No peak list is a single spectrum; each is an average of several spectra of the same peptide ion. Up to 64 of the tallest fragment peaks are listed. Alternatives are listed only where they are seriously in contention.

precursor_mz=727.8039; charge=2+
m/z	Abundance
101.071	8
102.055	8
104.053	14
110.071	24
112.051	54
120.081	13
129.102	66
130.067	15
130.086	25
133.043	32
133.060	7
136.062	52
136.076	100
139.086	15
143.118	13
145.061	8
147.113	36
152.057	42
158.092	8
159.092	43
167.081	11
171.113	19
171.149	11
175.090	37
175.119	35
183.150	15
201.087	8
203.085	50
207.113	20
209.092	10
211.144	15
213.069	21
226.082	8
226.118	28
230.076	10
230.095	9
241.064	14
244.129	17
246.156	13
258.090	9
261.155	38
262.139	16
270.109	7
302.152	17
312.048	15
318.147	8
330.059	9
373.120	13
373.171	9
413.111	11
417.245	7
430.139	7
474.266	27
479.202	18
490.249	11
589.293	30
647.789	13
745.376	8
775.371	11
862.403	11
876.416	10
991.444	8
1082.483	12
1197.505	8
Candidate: C[Carbamidomethyl]PN[Deamidated]GYSWN[Deamidated]GGVNK (99%)
Chemical formula: C62H87N17O22S
Intensity explained: 43%
Taxon: Escherichia coli
Stretches of unproven order: G10-V11
Identified fragments: 136.076: Y immonium, 129.102: y1-H2O, 159.092: W immonium, 261.155: y2, 147.113: y1, 133.043: a1, 589.293: y6, 474.266: y5, 130.086: y1-NH3, 244.129: y2-NH3, 373.120: b3, 647.789: y12^2, 1082.483: y10, 413.111: b4-NH3, 862.403: y8, 775.371: y7, 230.076: N[Deamidated]GG internal, 230.095: a2, 258.090: b2, 1197.505: y11, 417.245: y4, 430.139: b4, 270.109: PN[Deamidated]G internal

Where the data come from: This one is from Escherichia coli. Note that fragmentation was by HCD.